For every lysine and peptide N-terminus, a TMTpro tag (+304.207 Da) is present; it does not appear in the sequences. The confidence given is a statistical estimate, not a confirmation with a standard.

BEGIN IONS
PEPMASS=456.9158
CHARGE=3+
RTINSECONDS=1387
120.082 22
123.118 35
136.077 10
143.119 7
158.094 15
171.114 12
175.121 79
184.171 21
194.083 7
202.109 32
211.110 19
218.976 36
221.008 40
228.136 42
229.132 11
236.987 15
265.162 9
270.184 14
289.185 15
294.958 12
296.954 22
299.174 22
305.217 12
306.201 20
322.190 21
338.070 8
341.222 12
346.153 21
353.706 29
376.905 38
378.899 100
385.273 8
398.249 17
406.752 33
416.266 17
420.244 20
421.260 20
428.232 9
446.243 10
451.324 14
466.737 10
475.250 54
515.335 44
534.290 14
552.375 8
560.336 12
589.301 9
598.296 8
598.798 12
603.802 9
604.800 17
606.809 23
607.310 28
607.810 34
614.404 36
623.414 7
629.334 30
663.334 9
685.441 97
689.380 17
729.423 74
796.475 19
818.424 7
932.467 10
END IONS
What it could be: {"DNEERVFR": 0.99}
Mods: only the fixed ones
Elemental formula: C52[13C]7H94N16[15N]2O19
Explained intensity: 25%
Cleavages seen: 7 of 7
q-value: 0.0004
From protein: Protein kinase C epsilon type (Prkce, P16054)
Position in protein: 141-148
Protein's organism: Mus musculus
Neutral mass: 1367.726 Da
Assignments: y(1) 175.121; y(2) 322.190; y(3) 421.260; y(4)^2 289.185; y(5)^2 353.706; y(7)^2 475.250; b(1) 420.244; b(2) 534.290; b(3) 663.334; y(1)-NH3 158.094; y(4)-NH3 560.336; y(5)-NH3 689.380; y(6)-NH3 818.424; y(7)-NH3 932.467; y(7)-NH3^2 466.737; b(7)-NH3^2 589.301; imm. F 120.082; tag ion 305.217

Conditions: Source organism: Mus musculus. Proteins were proteolysed with trypsin. Instrument = Orbitrap Exploris 480; fragmentation = HCD.